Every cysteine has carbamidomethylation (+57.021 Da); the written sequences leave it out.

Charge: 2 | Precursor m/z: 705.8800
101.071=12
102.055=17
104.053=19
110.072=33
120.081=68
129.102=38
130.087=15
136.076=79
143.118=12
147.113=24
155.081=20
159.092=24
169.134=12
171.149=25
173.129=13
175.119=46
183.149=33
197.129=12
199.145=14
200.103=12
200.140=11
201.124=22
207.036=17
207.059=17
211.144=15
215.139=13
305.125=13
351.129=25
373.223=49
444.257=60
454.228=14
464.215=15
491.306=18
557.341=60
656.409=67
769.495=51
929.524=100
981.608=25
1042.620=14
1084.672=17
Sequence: [Acetyl]-GDGPICLVLAPTR
P(correct): 99%
Mods: acetylation on the N-terminus
Chemical formula: C61H103N17O19S
Monoisotopic mass: 1409.7337 Da
Measured neutral mass: 1409.745 Da
Peak annotations:
175.12	y1 +R
373.22	y3 +PT
444.26	y4 +A
557.34	y5 +L
656.41	y6 +V
769.50	y7 +L
929.52	y8 +C
351.13	b4-H2O
464.22	b5-H2O
155.08	internal-GP
183.15	internal-PI-CO
211.14	internal-PI

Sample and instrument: The sample material stems from Homo sapiens. Recorded for this sample: strain: OVISE; material: cultured cells; genotype: ARID1A mutant with tet-inducible wild-type ARID1A; treatment: vehicle (DMSO); time: 96 h; medium: RPMI 1640 with 10% fetal calf serum. Digested with trypsin. Fragmented by HCD.